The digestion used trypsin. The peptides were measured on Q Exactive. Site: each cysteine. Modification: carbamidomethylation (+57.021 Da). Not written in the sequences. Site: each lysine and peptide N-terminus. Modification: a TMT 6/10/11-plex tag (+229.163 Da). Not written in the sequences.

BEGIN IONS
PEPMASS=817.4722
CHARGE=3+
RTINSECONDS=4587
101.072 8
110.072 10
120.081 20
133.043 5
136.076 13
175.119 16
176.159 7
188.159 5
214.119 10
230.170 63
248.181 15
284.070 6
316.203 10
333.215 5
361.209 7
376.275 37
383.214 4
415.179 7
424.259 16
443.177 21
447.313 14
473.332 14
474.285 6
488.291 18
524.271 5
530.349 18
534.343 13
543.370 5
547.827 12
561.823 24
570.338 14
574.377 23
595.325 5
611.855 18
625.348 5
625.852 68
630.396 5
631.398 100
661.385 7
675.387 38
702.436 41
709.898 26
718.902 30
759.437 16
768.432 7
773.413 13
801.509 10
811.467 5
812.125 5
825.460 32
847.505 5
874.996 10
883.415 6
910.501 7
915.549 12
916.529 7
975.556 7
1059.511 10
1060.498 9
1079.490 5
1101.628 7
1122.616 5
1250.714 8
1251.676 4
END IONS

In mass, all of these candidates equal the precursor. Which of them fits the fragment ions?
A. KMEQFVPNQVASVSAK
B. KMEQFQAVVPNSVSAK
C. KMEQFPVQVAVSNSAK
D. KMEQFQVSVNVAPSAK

The answer is D. Matched ions (b and y): 9 for A, 11 for B, 9 for C and 22 for D.

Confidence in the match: 99%
Annotation: immonium Q 101.072 | immonium F 120.081 | internal-VN 214.119 | intact tag 230.170 | y4++ 316.203 | y1 376.275 | b3++ 424.259 | y2 447.313 | b4++ 488.291 | y3 534.343 | b5++ 561.823 | b6++ 625.852 | y4 631.398 | b7++ 675.387 | y5 702.436 | b8-H2O++ 709.898 | b8++ 718.902 | b9-H2O++ 759.437 | b9++ 768.432 | y6 801.509 | prec-H2O+++ 811.467 | b10++ 825.460 | b3 847.505 | b11++ 874.996 | b12++ 910.501 | y7 915.549 | b4 975.556 | y9 1101.628 | b6 1250.714